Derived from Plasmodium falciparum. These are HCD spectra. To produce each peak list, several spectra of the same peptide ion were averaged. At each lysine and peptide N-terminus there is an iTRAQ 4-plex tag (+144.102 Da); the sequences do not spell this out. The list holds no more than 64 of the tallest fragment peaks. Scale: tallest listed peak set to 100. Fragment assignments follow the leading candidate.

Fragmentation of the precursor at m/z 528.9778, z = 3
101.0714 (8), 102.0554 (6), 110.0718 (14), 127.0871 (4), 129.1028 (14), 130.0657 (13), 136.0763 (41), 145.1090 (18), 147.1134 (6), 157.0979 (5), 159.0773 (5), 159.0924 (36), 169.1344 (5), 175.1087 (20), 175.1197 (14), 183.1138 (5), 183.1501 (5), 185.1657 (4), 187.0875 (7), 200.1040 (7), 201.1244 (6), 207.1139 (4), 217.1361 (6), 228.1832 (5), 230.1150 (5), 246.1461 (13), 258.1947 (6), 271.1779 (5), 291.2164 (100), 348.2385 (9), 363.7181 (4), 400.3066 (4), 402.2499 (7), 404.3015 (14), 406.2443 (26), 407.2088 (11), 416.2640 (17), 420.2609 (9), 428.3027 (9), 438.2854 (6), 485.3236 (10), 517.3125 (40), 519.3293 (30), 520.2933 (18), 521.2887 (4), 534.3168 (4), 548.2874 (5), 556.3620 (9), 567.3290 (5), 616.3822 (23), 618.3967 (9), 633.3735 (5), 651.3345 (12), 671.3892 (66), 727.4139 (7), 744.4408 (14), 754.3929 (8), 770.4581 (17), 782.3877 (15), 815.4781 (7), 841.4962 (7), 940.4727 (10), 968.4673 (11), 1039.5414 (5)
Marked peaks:
671.39 → b6
517.31 → y5
616.38 → y6
145.11 → intact tag
416.26 → y4
770.46 → b7
175.12 → y1
744.44 → y7
485.32 → b4
556.36 → b5
428.30 → b3
101.07 → imm. Q
841.50 → b8
727.41 → y7-NH3
815.48 → y8
258.19 → b1
271.18 → y2-NH3
230.12 → TGA internal
400.31 → a3
363.72 → y7-H2O^2
Possible identities:
1. LGLGADVAQVTGALR	confident, 99%
Modifications: only the fixed ones; Chemical formula: C66[13C]3H121N20[15N]O21; Calculated mass: 1583.9117 Da; Explained intensity: 34%; Bond coverage: 11 of 14; Residues the ladder does not order: G2-L3, G12-L14